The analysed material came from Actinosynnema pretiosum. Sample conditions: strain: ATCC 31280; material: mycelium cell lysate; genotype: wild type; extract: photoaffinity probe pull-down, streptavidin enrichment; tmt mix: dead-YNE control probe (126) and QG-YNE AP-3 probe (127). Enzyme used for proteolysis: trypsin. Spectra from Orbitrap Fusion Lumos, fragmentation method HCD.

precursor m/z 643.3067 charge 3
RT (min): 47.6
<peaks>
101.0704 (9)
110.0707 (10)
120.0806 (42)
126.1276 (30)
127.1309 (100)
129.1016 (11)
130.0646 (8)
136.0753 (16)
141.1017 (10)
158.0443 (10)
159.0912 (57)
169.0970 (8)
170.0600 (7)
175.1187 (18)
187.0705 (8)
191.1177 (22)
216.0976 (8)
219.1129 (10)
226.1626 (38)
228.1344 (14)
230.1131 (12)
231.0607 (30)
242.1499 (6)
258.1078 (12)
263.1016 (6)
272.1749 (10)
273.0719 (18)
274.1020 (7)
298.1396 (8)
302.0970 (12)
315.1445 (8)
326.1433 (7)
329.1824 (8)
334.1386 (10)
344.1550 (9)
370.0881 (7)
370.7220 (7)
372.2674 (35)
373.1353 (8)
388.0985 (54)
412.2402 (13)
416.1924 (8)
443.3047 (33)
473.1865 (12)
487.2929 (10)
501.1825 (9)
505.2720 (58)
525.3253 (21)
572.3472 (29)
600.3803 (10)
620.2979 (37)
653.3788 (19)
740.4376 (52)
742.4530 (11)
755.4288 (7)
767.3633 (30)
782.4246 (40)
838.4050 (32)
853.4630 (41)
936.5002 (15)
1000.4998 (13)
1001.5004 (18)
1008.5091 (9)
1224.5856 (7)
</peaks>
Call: AFDADAISEGLAFDGSSVR
How sure: 99%
Could also be: none found
Formula: C83H126N22O31
Precursor error: +1.2 ppm
Intensity explained: 26%
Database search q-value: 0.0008
Assignments: y1 (175.1187), y5 (505.2720), y6 (620.2979), y7 (767.3633), y8 (838.4050), y10 (1008.5091), y12 (1224.5856), b2 (219.1129), b3 (334.1386), a2 (191.1177), internal GLA (242.1499), internal ADA (258.1078), internal SEG (274.1020), internal DAD (302.0970), internal DADA (373.1353), immonium F (120.0806)